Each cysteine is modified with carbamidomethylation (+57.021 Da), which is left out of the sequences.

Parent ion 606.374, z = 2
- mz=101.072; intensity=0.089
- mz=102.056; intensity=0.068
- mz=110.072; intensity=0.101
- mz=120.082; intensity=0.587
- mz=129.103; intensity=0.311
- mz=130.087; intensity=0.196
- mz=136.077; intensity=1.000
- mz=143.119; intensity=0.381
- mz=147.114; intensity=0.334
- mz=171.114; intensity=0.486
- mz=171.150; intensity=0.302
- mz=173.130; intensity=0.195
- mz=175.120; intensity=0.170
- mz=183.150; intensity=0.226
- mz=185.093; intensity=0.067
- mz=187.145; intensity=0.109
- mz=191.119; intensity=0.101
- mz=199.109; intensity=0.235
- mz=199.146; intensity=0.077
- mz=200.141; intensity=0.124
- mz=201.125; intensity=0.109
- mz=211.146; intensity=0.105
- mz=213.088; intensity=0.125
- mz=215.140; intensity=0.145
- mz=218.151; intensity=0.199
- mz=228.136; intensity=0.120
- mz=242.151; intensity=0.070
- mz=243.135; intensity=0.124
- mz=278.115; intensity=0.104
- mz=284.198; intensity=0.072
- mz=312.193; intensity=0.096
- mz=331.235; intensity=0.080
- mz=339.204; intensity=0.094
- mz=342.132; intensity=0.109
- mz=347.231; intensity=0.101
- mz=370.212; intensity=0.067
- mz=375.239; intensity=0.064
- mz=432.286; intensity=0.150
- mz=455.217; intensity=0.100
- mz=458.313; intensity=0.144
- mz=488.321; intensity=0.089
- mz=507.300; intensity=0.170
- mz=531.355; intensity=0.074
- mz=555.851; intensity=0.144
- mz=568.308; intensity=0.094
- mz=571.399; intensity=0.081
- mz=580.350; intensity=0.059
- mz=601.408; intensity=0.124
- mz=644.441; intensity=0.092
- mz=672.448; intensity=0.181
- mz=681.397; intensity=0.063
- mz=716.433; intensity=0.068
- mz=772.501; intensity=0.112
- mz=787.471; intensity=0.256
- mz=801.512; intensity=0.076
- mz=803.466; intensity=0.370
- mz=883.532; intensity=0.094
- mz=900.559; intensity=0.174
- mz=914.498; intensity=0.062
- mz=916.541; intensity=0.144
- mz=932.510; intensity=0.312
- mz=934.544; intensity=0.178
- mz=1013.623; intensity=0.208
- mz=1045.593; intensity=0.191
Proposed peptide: TPLQQLVTLAK [near certain, 99%]
Elemental formula: C55H98N14O16 | Theoretical neutral mass: 1210.7285 Da | Explained intensity: 33% | Bonds covered: 10 of 10 | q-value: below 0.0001 | Protein: Uncharacterized protein (CAALFM_C102000WA, A0A1D8PCP9) | Location: 68-78 | Protein's organism: Candida albicans
Identified fragments:
mz,ion
101.072,immonium Q
129.103,y1-H2O
130.087,y1-NH3
147.114,y1
171.114,a2
199.109,b2
200.141,y2-H2O
201.125,y2-NH3
218.151,y2
284.198,a3
312.193,b3
331.235,y3
339.204,internal PLQ
370.212,internal LQQ
432.286,y4
531.355,y5
555.851,y10++
568.308,b5
580.350,internal PLQQL
644.441,y6
681.397,b6
772.501,y7
883.532,y8-NH3
900.559,y8

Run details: The origin of the sample is Candida albicans. The sample: material: isolated mitochondria; extract: FASP trypsin digest. Proteins were proteolysed with trypsin. Instrument used: LTQ Orbitrap Elite. Fragmentation used: HCD.